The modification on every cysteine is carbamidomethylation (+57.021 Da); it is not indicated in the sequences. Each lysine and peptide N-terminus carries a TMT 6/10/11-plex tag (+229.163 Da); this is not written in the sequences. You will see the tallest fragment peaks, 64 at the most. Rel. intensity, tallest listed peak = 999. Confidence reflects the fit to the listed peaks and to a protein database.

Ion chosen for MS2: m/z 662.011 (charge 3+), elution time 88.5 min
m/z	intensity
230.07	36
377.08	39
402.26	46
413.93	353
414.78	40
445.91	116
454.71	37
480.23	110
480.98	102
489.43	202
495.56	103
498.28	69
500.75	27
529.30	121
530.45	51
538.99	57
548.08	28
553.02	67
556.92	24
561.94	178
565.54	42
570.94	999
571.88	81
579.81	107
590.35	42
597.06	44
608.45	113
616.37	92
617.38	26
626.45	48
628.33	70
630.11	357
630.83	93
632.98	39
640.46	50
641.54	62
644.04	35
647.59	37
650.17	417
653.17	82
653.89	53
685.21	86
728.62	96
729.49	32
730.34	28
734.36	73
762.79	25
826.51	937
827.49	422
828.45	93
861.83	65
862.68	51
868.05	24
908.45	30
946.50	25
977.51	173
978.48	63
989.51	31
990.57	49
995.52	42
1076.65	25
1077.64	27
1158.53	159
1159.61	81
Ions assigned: {"y5": 529.30, "y6 +S": 616.37, "y8 +PI": 826.51, "y8²⁺": 413.93, "y9 +Y": 989.51, "y9²⁺": 495.56, "y10 +S": 1076.65, "y10²⁺": 538.99, "b4": 590.35, "b6 +GS": 734.36, "b8 +SS": 908.45, "b9 +S": 995.52, "b9²⁺": 498.28, "b10 +Y": 1158.53, "b10²⁺": 579.81, "b11²⁺ +P": 628.33, "b12²⁺ +I": 685.21, "b13²⁺ +S": 728.62, "b9-H2O": 977.51, "b9-H2O²⁺": 489.43, "b10-H2O²⁺": 570.94, "y5 13C": 530.45, "y6 13C": 617.38, "y8 13C": 827.49, "b9-H2O 13C": 978.48, "b10 13C": 1159.61}
Candidate: SSSVGSSSSYPISPAVSR
Est. probability: 99%
PTMs: only the fixed ones
Backbone bonds with an ion: 8 of 17
Protein match: Plectin (PLEC, Q15149)
Species: Homo sapiens
Residues whose order the peaks leave open: S1-V4, G5-S6, P14-R18

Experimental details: Organism(s): Homo sapiens. Proteins were subjected to digestion with trypsin. The fragmentation method was CID, and the measurements were made on Orbitrap Fusion. Fragment tolerance: 0.5 m/z.